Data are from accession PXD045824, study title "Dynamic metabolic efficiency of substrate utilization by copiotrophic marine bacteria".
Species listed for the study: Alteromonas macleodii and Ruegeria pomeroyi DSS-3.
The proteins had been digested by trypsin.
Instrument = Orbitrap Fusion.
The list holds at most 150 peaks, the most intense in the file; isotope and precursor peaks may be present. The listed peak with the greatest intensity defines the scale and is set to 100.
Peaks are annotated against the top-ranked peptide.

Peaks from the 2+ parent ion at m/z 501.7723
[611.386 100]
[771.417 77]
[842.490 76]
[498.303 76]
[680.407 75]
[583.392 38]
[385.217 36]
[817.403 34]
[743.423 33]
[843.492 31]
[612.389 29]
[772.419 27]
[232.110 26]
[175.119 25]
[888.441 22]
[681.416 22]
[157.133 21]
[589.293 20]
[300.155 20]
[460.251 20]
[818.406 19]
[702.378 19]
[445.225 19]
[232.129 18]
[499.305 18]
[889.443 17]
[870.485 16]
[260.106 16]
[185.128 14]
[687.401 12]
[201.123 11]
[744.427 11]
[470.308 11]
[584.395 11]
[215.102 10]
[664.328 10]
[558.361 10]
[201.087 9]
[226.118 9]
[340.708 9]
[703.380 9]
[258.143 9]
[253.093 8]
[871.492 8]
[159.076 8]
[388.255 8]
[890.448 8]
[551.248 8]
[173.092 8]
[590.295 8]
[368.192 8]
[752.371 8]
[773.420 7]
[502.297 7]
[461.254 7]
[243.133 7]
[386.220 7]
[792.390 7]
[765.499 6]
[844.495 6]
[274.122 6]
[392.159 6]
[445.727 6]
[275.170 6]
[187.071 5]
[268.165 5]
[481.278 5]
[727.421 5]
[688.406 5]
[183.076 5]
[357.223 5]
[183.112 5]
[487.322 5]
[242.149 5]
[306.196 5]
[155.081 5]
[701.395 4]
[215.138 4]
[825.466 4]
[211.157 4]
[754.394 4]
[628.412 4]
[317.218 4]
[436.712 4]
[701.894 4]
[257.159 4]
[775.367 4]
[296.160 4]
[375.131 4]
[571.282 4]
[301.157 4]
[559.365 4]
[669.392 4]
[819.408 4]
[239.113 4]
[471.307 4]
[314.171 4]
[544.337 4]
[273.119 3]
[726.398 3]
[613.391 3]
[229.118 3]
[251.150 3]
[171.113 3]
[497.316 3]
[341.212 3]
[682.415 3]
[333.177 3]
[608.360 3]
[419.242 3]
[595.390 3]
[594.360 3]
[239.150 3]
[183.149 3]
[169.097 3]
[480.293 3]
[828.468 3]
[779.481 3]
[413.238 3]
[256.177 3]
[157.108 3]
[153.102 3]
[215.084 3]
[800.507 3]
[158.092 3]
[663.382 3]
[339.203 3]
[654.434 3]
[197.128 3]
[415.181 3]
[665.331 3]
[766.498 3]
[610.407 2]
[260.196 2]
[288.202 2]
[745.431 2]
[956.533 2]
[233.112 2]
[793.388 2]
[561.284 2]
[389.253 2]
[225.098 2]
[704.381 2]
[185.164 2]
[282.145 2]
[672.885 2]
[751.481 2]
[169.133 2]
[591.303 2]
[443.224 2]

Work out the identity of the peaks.
b5 (611.386) | b6 (771.417) | a7 (842.490) | b4 (498.303) | a5 (583.392) | b3 (385.217) | a6 (743.423) | a7 13C (843.492) | b5 13C (612.389) | b6 13C (772.419) | y2 (232.129) | b4 13C (499.305) | b7 (870.485) | a6 13C (744.427) | a4 (470.308) | a5 13C (584.395) | y2-NH3 (215.102) | b7 13C (871.492) | b3-NH3 (368.192) | b6 13C2 (773.420) | b3 13C (386.220) | a7 13C2 (844.495) | y3 (392.159) | b4-NH3 (481.278) | a3 (357.223) | b5(2+) (306.196) | b6-NH3 (754.394) | y3-NH3 (375.131) | a4 13C (471.307) | b5 13C2 (613.391) | b5-NH3 (594.360) | b2-NH3 (239.150) | b4-H2O (480.293) | b2 (256.177) | a6 13C2 (745.431)

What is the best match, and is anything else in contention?
RVEIIC(+57.02)VN
Reliability: 99%
Could also be: nothing close

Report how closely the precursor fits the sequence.
Calculation gives m/z 501.7737, hence an error of -2.7 ppm.

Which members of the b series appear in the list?
b2, b3, b4, b5, b6 and b7.

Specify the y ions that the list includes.
y2 and y3.

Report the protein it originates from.
OmpA family protein (SPOA0004, Q5LLK5, Ruegeria pomeroyi), residues 173 to 180.